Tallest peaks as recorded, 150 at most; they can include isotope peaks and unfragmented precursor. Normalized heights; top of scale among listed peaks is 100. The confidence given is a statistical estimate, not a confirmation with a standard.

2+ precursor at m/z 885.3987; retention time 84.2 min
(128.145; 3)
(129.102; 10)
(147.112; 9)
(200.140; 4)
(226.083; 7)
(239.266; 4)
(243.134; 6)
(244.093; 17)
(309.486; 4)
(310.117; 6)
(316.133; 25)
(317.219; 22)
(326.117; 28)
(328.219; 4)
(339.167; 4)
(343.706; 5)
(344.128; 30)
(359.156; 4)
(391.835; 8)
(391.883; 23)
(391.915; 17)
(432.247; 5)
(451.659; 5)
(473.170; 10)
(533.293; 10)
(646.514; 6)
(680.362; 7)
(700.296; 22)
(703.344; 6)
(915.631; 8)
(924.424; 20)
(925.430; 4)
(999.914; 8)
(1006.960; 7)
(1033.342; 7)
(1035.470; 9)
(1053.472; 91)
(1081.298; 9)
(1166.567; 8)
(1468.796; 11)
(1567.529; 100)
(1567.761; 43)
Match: C(cam)SIENIEEDFTDGLK 0.99
PTMs: carbamidomethylation on C1; Precursor error: +0.2 ppm; Share of listed intensity explained: 34%; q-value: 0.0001; Source protein: Putative alpha-actinin (A0A3Q0KE94); Residues: 55-69; Organism: Schistosoma mansoni; Residues the ladder does not order: C1-N5, E8-D9, G13-L14
Identified fragments:
* 129.102 = y1-H2O
* 147.112 = y1
* 317.219 = y3
* 432.247 = y4
* 533.293 = y5
* 680.362 = y6
* 700.296 = b6-NH3
* 924.424 = y8
* 925.430 = y8+i
* 1035.470 = y9-H2O
* 1053.472 = y9
* 1166.567 = y10

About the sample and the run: The sample was taken from Schistosoma mansoni. Recorded for this sample: material: esophageal fragment; time: adult, 45 days after mouse infection. The peptides result from digestion with trypsin.